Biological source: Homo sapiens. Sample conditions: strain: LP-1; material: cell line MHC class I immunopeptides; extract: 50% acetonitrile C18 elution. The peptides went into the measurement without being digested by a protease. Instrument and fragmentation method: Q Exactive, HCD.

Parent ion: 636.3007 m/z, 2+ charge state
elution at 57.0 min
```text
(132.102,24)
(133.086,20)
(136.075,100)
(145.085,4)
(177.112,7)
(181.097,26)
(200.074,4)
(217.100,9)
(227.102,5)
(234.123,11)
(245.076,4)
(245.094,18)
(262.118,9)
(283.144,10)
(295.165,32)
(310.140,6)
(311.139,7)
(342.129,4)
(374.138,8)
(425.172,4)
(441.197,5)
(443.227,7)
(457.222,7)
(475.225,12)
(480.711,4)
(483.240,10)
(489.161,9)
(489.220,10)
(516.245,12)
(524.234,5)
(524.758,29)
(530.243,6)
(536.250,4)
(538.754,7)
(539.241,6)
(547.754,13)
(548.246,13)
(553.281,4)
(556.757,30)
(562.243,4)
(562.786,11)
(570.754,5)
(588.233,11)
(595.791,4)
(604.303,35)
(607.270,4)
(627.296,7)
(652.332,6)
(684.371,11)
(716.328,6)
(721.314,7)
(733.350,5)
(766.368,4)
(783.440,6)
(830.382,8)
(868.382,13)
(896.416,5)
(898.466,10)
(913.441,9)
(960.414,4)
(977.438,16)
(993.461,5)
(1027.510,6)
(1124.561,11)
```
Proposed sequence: M(+15.99)PEDVKNFYL - 99%
Mods: oxidation on M1; Elemental formula: C58H86N12O18S; Backbone bonds with an ion: 8 of 9; Residues the ladder does not order: N7-F8
Labelled peaks: {"132.102": "y1", "295.165": "y2", "684.371": "y5", "783.440": "y6", "898.466": "y7", "1027.510": "y8", "1124.561": "y9", "562.786": "y9^2+", "245.094": "b2", "374.138": "b3", "489.161": "b4", "588.233": "b5", "716.328": "b6", "977.438": "b8", "489.220": "b8^2+", "570.754": "b9^2+", "181.097": "b2-CH4SO", "310.140": "b3-CH4SO", "524.234": "b5-CH4SO", "652.332": "b6-CH4SO", "766.368": "b7-CH4SO", "913.441": "b8-CH4SO", "960.414": "b8-NH3", "480.711": "b8-NH3^2+", "562.243": "b9-NH3^2+", "217.100": "a2", "604.303": "precursor-CH4SO^2+", "627.296": "precursor-H2O^2+", "227.102": "PE internal", "234.123": "NF-CO internal", "245.076": "ED internal", "262.118": "NF internal", "283.144": "FY-CO internal", "311.139": "FY internal", "342.129": "PED internal", "441.197": "PEDV internal", "136.075": "imm Y"}